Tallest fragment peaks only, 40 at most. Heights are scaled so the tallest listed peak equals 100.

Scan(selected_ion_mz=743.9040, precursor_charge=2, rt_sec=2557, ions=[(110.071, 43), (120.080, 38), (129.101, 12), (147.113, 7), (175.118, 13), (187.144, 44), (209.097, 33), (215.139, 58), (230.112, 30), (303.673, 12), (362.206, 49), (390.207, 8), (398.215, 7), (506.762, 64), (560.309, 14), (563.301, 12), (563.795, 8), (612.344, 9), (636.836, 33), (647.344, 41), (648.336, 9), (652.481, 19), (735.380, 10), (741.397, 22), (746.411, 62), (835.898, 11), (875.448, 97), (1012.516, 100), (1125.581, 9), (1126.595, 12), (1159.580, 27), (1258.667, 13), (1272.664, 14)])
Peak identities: 175.12 [y1]; 390.21 [y4]; 560.31 [y6]; 647.34 [y7]; 746.41 [y8]; 875.45 [y9]; 1012.52 [y10]; 506.76 [y10^2]; 1125.58 [y11]; 563.30 [y11^2]; 1272.66 [y12]; 636.84 [y12^2]; 215.14 [b2]; 362.21 [b3]; 612.34 [b5]; 741.40 [b6]; 187.14 [a2]; 735.38 [precursor-17^2]; 398.22 [internal FLH]; 110.07 [imm H]; 120.08 [imm F]
Top hit: TLFLHEVSGIGASR
How sure: 99%
Modifications: none; Molecular formula: C66H107N19O20; Explained intensity: 79%; Bond coverage: 9 of 13; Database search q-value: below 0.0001; From protein: Probable cytosol aminopeptidase (pepA, A0ABN5CRH2); Residues: 67-80; Residues whose order the peaks leave open: T1-L2, G9-I10, G11-S13

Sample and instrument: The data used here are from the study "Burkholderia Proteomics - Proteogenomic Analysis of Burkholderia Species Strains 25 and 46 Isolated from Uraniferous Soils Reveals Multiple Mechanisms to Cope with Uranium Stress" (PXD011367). Sampled organism(s): Burkholderia sp. H5.7(2011). The sample: strain: SRS-46; genome: SAMN08567954; material: cells; treatment: untreated (no uranium); dose: 0 µM uranium; time: 1 day; medium: 4 M medium with 0.04% yeast extract. Protease: trypsin. Data acquired on Q Exactive.